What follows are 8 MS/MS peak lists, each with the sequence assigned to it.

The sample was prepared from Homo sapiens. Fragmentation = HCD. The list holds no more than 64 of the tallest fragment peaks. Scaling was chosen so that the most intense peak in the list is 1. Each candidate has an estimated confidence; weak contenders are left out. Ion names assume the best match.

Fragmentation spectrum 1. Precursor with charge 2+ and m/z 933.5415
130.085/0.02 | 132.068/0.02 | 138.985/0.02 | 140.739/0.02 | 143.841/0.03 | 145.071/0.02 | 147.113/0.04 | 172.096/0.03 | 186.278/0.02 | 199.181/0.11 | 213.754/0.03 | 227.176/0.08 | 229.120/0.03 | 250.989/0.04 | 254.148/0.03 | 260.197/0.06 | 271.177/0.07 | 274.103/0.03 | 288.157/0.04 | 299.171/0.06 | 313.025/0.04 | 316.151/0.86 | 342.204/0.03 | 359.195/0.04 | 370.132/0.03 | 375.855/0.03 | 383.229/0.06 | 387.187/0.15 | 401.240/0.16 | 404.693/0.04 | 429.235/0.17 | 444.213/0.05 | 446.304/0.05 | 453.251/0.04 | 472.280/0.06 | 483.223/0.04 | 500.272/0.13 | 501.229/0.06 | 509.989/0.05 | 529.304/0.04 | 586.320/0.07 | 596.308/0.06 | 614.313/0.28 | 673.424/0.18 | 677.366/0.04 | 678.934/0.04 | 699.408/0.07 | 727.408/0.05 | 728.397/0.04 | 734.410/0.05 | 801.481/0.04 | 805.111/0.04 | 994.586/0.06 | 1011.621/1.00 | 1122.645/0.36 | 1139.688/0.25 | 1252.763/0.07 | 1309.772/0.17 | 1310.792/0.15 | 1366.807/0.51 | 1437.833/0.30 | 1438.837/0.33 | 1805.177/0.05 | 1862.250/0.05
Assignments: 130.085 -> y1-NH3; 147.113 -> y1; 199.181 -> int(LI-CO); 227.176 -> int(LI); 229.120 -> int(DL); 260.197 -> y2; 288.157 -> a3; 299.171 -> int(GIQ); 316.151 -> b3; 342.204 -> int(DLI); 401.240 -> a4; 429.235 -> b4; 446.304 -> y4; 472.280 -> a5; 500.272 -> b5; 586.320 -> a7; 596.308 -> b7-H2O; 614.313 -> b7; 673.424 -> y6; 699.408 -> a8; 727.408 -> b8; 801.481 -> y7; 994.586 -> y9-NH3; 1011.621 -> y9; 1122.645 -> y10-NH3; 1139.688 -> y10; 1252.763 -> y11; 1309.772 -> y12; 1366.807 -> y13; 1437.833 -> y14; 1438.837 -> y14+i
Proposed sequence: SDLIAGGIQPLQNLSVLK
Confidence: very high, 99%
Calculated mass: 1865.0622 Da

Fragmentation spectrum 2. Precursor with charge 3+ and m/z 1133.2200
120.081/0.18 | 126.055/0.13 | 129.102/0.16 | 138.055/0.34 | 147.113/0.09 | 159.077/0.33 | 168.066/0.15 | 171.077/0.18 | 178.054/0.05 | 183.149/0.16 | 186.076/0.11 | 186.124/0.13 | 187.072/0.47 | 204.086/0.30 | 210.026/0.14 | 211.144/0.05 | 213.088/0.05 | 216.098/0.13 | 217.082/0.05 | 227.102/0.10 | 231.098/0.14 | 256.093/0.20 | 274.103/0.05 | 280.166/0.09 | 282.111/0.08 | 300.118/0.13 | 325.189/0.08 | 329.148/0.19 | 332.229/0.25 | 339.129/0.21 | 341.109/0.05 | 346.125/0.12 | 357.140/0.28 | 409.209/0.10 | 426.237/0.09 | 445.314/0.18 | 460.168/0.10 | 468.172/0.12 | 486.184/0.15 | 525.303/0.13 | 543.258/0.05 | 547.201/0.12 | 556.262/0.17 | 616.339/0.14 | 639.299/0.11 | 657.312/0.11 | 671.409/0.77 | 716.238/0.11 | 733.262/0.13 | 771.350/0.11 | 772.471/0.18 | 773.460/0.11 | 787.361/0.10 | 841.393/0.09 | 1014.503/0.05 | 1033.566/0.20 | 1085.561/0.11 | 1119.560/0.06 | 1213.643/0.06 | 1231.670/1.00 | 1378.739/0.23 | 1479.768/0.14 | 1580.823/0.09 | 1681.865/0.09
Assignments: 120.081 -> imm F; 129.102 -> y1-H2O; 147.113 -> y1; 159.077 -> a2; 183.149 -> int(PI-CO); 186.124 -> int(GK); 187.072 -> b2; 211.144 -> int(PI); 213.088 -> int(TE-H2O); 216.098 -> int(TN); 217.082 -> int(SE); 227.102 -> int(PE); 231.098 -> int(TE); 256.093 -> b3-H2O; 274.103 -> b3; 325.189 -> int(NPI); 329.148 -> int(NDV); 332.229 -> y3; 346.125 -> int(SEE); 357.140 -> b4-H2O; 426.237 -> int(LTNP); 445.314 -> y4; 460.168 -> int(TEND); 486.184 -> b5-H2O; 525.303 -> int(PEIGK); 556.262 -> int(PISEE); 616.339 -> y12(2+); 657.312 -> int(PISEET); 671.409 -> y6; 716.238 -> b7-NH3; 733.262 -> b7; 1033.566 -> y10; 1213.643 -> y12-H2O; 1231.670 -> y12; 1378.739 -> y13; 1479.768 -> y14; 1580.823 -> y15; 1681.865 -> y16
Proposed sequence: DASTENDVLTNPISEETTTFPTGGFTPEIGKK selected as M+1
Confidence: high, 90%
Calculated mass: 3395.6256 Da

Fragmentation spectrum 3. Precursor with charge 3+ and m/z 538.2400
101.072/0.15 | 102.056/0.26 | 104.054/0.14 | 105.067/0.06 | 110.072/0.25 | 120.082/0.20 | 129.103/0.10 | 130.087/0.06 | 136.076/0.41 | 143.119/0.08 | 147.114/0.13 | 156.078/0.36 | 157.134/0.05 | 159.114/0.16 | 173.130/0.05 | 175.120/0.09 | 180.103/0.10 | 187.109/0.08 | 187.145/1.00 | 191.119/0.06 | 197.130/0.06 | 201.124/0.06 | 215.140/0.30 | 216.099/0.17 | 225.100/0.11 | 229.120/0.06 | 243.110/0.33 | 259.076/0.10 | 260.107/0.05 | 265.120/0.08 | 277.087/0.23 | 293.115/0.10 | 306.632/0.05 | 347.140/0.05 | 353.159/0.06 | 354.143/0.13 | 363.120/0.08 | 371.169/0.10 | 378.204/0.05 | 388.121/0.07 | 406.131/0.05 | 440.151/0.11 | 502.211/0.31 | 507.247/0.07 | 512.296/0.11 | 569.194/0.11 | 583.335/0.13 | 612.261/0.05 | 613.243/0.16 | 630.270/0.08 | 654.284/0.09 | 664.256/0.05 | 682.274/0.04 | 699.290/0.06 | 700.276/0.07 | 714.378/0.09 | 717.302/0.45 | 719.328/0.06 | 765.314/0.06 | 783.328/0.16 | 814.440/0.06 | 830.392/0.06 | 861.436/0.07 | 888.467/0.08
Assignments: 101.072 -> imm Q; 102.056 -> imm E; 104.054 -> imm M; 110.072 -> imm H; 136.076 -> imm Y; 156.078 -> y1; 173.130 -> int(LS-CO); 187.145 -> a2; 197.130 -> b2-H2O; 201.124 -> int(LS); 215.140 -> b2; 216.099 -> int(SQ); 225.100 -> y2-H2O; 243.110 -> y2; 259.076 -> int(EM[Oxidation]-H2O); 260.107 -> int(QM); 265.120 -> int(YE-CO); 277.087 -> int(EM[Oxidation]); 293.115 -> int(YE); 306.632 -> y5-H2O(2+); 347.140 -> int(SQM); 353.159 -> y3-H2O; 354.143 -> y3-NH3; 371.169 -> y3; 378.204 -> b3; 388.121 -> int(EM[Oxidation]E-H2O); 406.131 -> int(EM[Oxidation]E); 440.151 -> int(YEM[Oxidation]); 502.211 -> y4; 507.247 -> b4; 569.194 -> int(YEM[Oxidation]E); 612.261 -> y5-H2O; 613.243 -> y5-NH3; 630.270 -> y5; 654.284 -> b5; 699.290 -> y6-H2O; 700.276 -> y6-NH3; 717.302 -> y6; 719.328 -> b6-CH4SO; 765.314 -> b6-H2O; 783.328 -> b6; 830.392 -> y7
Proposed sequence: TLYEM[Oxidation]ELSQMQSH
Confidence: very high, 99%
Calculated mass: 1611.6909 Da

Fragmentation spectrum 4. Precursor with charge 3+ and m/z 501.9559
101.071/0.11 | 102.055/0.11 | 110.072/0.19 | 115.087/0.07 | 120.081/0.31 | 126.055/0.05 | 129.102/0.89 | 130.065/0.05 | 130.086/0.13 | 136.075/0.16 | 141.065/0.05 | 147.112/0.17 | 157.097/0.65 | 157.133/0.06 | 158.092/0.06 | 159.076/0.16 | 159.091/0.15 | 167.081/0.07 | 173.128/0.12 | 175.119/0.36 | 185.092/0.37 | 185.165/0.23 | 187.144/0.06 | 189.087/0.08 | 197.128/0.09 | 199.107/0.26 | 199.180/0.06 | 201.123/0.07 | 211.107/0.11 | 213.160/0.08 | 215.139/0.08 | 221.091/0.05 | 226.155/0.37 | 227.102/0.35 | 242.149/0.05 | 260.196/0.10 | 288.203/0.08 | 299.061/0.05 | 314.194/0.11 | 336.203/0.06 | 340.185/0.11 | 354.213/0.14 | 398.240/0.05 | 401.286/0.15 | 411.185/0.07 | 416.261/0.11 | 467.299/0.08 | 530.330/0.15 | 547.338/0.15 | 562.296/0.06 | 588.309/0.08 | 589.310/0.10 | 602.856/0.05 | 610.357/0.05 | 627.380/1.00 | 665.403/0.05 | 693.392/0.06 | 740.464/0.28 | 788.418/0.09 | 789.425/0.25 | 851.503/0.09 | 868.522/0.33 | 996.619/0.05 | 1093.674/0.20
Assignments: 101.071 -> imm Q; 102.055 -> imm E; 157.097 -> a2; 158.092 -> y1-NH3; 167.081 -> b2-H2O; 175.119 -> y1; 185.092 -> b2; 199.107 -> int(PE-CO); 226.155 -> int(PK); 227.102 -> int(PE); 242.149 -> int(QL); 288.203 -> y2; 314.194 -> y5(2+); 340.185 -> int(LPE); 354.213 -> int(PKQ); 401.286 -> y3; 411.185 -> b4; 467.299 -> int(PKQL); 530.330 -> y4; 547.338 -> y9(2+); 602.856 -> y10-H2O(2+); 610.357 -> y5-NH3; 627.380 -> y5; 693.392 -> int(PEPKQL); 740.464 -> y6; 851.503 -> y7-NH3; 868.522 -> y7; 996.619 -> y8; 1093.674 -> y9
Proposed sequence: PSPEPKQLPELIR
Confidence: very high, 99%
Calculated mass: 1502.8457 Da

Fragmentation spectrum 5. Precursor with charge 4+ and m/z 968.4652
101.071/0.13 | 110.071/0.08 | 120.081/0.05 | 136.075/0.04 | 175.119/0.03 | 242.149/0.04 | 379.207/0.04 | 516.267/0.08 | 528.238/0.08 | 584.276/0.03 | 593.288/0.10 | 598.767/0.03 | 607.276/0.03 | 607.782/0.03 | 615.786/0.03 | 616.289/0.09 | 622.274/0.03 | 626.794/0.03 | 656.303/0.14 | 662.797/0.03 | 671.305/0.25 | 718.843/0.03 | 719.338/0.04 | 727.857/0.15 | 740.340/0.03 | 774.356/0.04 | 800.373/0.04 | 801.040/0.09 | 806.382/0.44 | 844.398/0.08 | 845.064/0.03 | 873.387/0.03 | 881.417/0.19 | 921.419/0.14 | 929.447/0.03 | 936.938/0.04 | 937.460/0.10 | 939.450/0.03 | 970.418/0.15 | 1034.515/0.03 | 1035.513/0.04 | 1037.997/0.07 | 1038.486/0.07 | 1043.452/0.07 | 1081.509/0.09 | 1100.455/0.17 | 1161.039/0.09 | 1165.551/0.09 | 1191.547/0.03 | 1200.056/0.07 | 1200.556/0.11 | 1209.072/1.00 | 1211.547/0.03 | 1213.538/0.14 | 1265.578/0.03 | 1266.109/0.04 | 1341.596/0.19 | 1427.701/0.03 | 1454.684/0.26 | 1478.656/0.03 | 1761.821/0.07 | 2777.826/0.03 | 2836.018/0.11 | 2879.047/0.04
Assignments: 101.071 -> imm Q; 110.071 -> imm H; 120.081 -> imm F; 136.075 -> imm Y; 175.119 -> y1; 242.149 -> int(IQ); 379.207 -> y3; 516.267 -> y4; 528.238 -> int(PGTSGQ); 598.767 -> b12-NH3(2+); 607.276 -> b12(2+); 607.782 -> b12(2+)+i; 662.797 -> b13-NH3(2+); 671.305 -> b13(2+); 718.843 -> b14-H2O(2+); 719.338 -> b14-NH3(2+); 727.857 -> b14(2+); 774.356 -> y6; 806.382 -> y22(3+); 881.417 -> y15(2+); 921.419 -> y7; 936.938 -> y16-NH3(2+); 1034.515 -> y8; 1037.997 -> y18(2+); 1043.452 -> b10; 1081.509 -> y19(2+); 1100.455 -> b11; 1165.551 -> y9; 1200.056 -> y22-H2O(2+); 1200.556 -> y22-NH3(2+); 1209.072 -> y22(2+); 1213.538 -> b12; 1341.596 -> b13; 1454.684 -> b14; 1478.656 -> y12; 1761.821 -> y15
Proposed sequence: VTHPGYDTGN[Deamidated]GIQLPGTSGQQPSVGQQMIFEEHGFR
Confidence: high, 90%
Calculated mass: 3869.8068 Da

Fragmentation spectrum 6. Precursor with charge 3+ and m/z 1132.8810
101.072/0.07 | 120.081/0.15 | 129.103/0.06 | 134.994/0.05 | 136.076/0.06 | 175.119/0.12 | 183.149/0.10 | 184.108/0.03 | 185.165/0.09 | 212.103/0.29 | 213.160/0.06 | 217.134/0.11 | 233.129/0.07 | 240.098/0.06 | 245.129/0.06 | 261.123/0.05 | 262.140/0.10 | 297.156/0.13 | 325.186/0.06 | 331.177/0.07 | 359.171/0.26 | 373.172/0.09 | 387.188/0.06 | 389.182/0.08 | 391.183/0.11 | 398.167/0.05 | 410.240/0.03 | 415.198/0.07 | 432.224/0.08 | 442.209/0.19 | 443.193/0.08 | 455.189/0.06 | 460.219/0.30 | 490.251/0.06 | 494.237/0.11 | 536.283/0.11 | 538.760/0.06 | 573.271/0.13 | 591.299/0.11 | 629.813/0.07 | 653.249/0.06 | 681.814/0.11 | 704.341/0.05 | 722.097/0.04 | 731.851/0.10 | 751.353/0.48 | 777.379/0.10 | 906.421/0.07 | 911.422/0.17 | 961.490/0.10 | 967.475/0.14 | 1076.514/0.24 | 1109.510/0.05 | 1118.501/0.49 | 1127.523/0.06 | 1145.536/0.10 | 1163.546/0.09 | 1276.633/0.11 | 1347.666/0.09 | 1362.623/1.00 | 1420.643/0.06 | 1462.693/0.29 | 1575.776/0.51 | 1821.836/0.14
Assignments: 120.081 -> imm F; 129.103 -> y1-H2O; 262.140 -> y2; 373.172 -> y3-H2O; 387.188 -> int(SLAD); 391.183 -> y3; 460.219 -> int(NFTP); 490.251 -> y4; 591.299 -> y5; 681.814 -> y11(2+); 777.379 -> y6; 906.421 -> y7; 967.475 -> b16(2+); 1118.501 -> y9; 1362.623 -> y11; 1575.776 -> y27-H2O(2+)
Proposed sequence: [Acetyl]-WHKHDVEKSLADLANFTPFPDEWTVEDK
Confidence: high, 90%
Calculated mass: 3395.6099 Da

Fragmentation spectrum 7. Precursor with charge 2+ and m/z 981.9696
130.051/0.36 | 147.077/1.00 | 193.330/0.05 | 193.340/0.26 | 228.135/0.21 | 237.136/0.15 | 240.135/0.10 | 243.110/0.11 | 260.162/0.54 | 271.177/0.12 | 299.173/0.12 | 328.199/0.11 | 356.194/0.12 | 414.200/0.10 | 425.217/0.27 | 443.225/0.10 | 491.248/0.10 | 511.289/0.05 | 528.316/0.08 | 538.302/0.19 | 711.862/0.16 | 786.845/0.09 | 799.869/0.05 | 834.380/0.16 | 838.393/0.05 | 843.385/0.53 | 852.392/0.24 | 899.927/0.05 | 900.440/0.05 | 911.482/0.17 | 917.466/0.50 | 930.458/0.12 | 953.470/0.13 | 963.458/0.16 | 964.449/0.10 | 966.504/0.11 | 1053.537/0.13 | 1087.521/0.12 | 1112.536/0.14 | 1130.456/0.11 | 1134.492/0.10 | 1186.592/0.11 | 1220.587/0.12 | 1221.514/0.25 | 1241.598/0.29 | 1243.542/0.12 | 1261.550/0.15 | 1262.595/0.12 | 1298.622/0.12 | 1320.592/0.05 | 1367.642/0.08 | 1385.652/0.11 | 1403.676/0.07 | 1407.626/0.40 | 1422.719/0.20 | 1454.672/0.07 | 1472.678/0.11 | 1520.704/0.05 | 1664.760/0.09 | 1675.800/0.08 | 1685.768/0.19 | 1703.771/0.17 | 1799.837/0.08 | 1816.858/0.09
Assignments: 130.051 -> y1-NH3; 147.077 -> y1; 228.135 -> b3; 243.110 -> int(GGAG); 260.162 -> y2; 271.177 -> a4; 299.173 -> b4; 328.199 -> a5; 356.194 -> b5; 425.217 -> b6-H2O; 443.225 -> b6; 491.248 -> y5; 538.302 -> b7-H2O; 799.869 -> b19-H2O(2+); 843.385 -> b20-H2O(2+); 852.392 -> b20(2+); 899.927 -> b21-H2O(2+); 966.504 -> b11; 1053.537 -> b12; 1134.492 -> y12; 1221.514 -> y13; 1241.598 -> b14; 1298.622 -> b15; 1320.592 -> y14; 1367.642 -> b16-H2O; 1385.652 -> b16; 1407.626 -> y15; 1454.672 -> b17-H2O; 1472.678 -> b17; 1520.704 -> y16; 1664.760 -> y18; 1685.768 -> b20-H2O; 1703.771 -> b20; 1816.858 -> b21
Proposed sequence: LGGAGSISVSHSGMGSSSGSIQ
Confidence: very high, 99%
Calculated mass: 1961.9113 Da

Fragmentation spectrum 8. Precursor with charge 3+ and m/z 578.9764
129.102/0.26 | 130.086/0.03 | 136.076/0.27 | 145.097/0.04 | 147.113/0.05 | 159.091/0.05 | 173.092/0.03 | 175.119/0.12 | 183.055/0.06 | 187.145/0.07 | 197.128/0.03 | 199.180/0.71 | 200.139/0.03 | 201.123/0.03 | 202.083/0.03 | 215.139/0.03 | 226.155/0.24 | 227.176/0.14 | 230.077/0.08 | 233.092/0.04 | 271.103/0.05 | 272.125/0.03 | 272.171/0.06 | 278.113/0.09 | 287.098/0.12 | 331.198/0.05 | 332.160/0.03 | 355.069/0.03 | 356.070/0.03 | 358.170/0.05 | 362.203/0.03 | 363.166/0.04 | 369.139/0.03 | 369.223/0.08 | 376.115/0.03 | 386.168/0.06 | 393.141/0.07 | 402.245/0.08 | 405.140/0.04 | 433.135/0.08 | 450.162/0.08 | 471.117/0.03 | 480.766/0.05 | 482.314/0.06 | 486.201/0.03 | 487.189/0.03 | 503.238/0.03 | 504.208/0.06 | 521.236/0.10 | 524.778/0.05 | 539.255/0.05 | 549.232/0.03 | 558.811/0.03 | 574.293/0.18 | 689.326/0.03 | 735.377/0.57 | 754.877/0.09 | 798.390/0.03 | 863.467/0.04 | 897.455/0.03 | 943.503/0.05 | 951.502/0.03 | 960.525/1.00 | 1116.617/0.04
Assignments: 136.076 -> imm Y; 175.119 -> y1; 197.128 -> int(VP); 199.180 -> a2; 202.083 -> int(ND-CO); 226.155 -> int(PK); 227.176 -> b2; 230.077 -> int(ND); 272.125 -> int(DGV); 278.113 -> int(YN); 287.098 -> int(NDG); 386.168 -> int(NDGV); 393.141 -> int(YND); 450.162 -> int(YNDG); 480.766 -> y8(2+); 539.255 -> y4; 558.811 -> y10(2+); 735.377 -> y6; 754.877 -> y13(2+); 863.467 -> y7; 943.503 -> y8-NH3; 960.525 -> y8; 1116.617 -> y10
Proposed sequence: LIYNDGVPKPVNYSR
Confidence: very high, 99%
Calculated mass: 1733.9101 Da